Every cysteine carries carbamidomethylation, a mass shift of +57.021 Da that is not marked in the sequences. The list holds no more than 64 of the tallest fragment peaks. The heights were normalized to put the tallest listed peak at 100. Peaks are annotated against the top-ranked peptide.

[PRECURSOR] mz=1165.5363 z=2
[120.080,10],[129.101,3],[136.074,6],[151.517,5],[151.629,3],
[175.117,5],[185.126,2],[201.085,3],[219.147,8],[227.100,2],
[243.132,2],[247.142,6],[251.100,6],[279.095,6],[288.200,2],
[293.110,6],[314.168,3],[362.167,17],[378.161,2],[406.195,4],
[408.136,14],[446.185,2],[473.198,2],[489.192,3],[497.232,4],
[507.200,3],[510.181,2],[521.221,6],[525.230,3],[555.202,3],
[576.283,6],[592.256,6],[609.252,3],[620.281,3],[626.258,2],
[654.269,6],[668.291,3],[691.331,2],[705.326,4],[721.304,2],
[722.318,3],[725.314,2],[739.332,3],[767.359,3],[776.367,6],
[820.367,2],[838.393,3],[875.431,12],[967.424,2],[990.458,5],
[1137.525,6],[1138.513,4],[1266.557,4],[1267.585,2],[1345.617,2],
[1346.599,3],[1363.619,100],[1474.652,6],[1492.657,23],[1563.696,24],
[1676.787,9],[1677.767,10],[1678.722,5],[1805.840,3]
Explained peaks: 120.08 is Imm-F | 136.07 is Imm-Y | 175.12 is y1 | 185.13 is int(LA) | 201.09 is int(AE) | 219.15 is a2 | 227.10 is int(EP) | 243.13 is int(EL) | 247.14 is b2 | 251.10 is int(DY-CO) | 279.10 is int(DY) | 288.20 is y2 | 293.11 is int(YE) | 314.17 is int(ELA) | 362.17 is b3 | 378.16 is int(VDY) | 406.20 is int(YEL) | 408.14 is int(DYE) | 489.19 is int(PEFD) | 497.23 is a4 | 507.20 is int(VDYE) | 521.22 is int(DYEL) | 525.23 is b4 | 576.28 is y4 | 654.27 is b5 | 705.33 is y5 | 767.36 is b6 | 776.37 is y6 | 838.39 is b7 | 875.43 is y7 | 967.42 is b8 | 990.46 is y8 | 1137.53 is y9 | 1266.56 is y10 | 1345.62 is y11-H2O | 1346.60 is y11-NH3 | 1363.62 is y11 | 1474.65 is y12-H2O | 1492.66 is y12 | 1563.70 is y13 | 1676.79 is y14 | 1805.84 is y15
Proposed sequence: FVDYELAEPEFDVAECQLR, probability 99%
Molecular formula: C104H152N24O35S
Theoretical neutral mass: 2329.0573 Da
Share of listed intensity explained: 83%
Bond coverage: 16 of 18
Measured neutral mass: 2329.058 Da
Stretches of unproven order: F1-V2, C16-Q17

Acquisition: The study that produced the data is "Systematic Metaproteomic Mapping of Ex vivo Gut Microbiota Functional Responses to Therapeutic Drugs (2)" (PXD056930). Digestion: trypsin. Fragmentation: HCD; instrument: Orbitrap Exploris 480.